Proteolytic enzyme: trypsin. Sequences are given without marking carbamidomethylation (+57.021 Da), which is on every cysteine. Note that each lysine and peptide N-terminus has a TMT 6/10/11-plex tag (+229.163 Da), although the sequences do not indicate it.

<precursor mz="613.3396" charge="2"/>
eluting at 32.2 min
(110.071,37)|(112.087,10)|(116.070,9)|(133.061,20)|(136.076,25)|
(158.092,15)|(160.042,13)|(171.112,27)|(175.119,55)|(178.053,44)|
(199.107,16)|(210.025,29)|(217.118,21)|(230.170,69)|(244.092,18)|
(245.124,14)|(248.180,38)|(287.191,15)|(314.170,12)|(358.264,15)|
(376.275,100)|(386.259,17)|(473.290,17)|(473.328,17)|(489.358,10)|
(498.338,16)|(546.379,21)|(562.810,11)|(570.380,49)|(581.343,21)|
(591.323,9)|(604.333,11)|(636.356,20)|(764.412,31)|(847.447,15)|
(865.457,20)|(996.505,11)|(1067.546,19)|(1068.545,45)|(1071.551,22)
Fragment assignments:
  175.12 y1
  287.19 b1
  386.26 b2
  473.29 b3
  636.36 b4
  764.41 b5
  865.46 b6
  158.09 y1-NH3
  245.12 y2-NH3
  847.45 b6-H2O
  358.26 a2
  604.33 parent-H2O^2
  112.09 imm R-NH3
  136.08 imm Y
  230.17 intact tag
Suggested sequence: GVSYQTVSR (confidence 0.99)
PTMs: only the fixed ones | Elemental formula: C50[13C]4H89N14[15N]O17 | Mass error: -1.5 ppm | Cleavages seen: 7 of 8 | Order not fixed by the main ion series: V7-S8